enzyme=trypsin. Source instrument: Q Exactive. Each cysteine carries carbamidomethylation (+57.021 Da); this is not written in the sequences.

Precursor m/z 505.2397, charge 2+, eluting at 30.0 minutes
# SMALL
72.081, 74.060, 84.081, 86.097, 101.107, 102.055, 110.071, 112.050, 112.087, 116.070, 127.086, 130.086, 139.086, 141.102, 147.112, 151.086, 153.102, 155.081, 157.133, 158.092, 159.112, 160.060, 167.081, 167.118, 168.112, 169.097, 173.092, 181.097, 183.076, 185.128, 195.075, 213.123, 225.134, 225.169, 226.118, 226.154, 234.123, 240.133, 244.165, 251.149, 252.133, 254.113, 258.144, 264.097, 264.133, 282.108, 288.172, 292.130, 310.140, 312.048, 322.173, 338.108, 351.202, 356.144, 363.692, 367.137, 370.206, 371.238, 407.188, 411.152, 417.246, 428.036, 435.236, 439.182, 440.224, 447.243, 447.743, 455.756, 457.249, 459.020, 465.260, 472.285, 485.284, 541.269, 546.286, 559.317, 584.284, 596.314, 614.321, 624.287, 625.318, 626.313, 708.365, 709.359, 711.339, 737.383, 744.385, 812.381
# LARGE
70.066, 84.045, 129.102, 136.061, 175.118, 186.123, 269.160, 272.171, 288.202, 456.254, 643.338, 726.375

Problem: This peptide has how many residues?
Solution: 8 amino acid residues.

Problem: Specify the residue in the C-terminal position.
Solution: R (arginine).

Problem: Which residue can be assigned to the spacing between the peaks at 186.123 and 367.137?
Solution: Gap 181.014: threonine (T) with phosphorylation, residue mass 181.014.

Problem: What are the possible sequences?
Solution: {"GKT(ph)PEEIR": "99%"}

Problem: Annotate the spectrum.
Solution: 70.066 -> Imm-P, 84.045 -> Imm-E-H2O, 84.081 -> Imm-K-NH3, 86.097 -> Imm-L/I, 101.107 -> Imm-K, 102.055 -> Imm-E, 112.087 -> Imm-R-NH3, 158.092 -> y1-NH3, 168.112 -> b2-H2O, 169.097 -> b2-NH3, 175.118 -> y1, 186.123 -> b2, 269.160 -> b3-H3PO4, 288.202 -> y2, 322.173 -> y5++, 356.144 -> int PEE, 363.692 -> y6-H3PO4++, 367.137 -> b3, 417.246 -> y3, 456.254 -> parent-H3PO4++, 546.286 -> y4, 626.313 -> y5-NH3, 643.338 -> y5, 726.375 -> y6-H3PO4, 737.383 -> b7-H3PO4

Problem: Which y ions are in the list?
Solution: y1, y2, y3, y4 and y5.